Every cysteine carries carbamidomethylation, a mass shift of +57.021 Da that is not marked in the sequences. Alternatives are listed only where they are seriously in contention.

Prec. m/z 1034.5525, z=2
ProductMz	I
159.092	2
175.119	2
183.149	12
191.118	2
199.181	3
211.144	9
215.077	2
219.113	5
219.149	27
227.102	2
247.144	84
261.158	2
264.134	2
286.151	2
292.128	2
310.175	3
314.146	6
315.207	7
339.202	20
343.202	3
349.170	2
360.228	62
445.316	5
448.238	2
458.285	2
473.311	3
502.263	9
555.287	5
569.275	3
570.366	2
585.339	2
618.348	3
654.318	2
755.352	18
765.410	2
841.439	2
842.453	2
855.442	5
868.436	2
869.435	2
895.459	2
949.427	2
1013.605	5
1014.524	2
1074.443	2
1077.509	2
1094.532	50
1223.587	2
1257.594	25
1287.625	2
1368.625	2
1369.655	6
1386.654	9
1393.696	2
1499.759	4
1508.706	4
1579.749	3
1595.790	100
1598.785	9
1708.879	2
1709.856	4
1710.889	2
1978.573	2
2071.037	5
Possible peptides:
1. FVILPIQYPEIWQMYK [99%]
Mods: none; Formula: C103H150N20O23S; Precursor mass error: +0.1 ppm; Intensity explained: 78%; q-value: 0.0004
Ion assignments:
* 310.175 = y2
* 569.275 = y4
* 755.352 = y5
* 868.436 = y6
* 1094.532 = y8
* 1257.594 = y9
* 1595.790 = y12
* 1708.879 = y13
* 247.144 = b2
* 360.228 = b3
* 473.311 = b4
* 570.366 = b5
* 1077.509 = y8-NH3
* 1368.625 = y10-NH3
* 219.149 = a2
* 445.316 = a4
* 183.149 = int(LP-CO)
* 211.144 = int(LP)
* 227.102 = int(PE)
* 264.134 = int(QY-CO)
* 292.128 = int(QY)
* 339.202 = int(PIQ)
* 502.263 = int(PIQY)
* 159.092 = W immonium
* 869.435 = y6 isotope

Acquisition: The sample was obtained from Nematostella vectensis. The proteins underwent trypsin digestion. The spectra were recorded on Q Exactive. Fragment m/z values are singly charged equivalents where a charge could be assigned, and as recorded otherwise.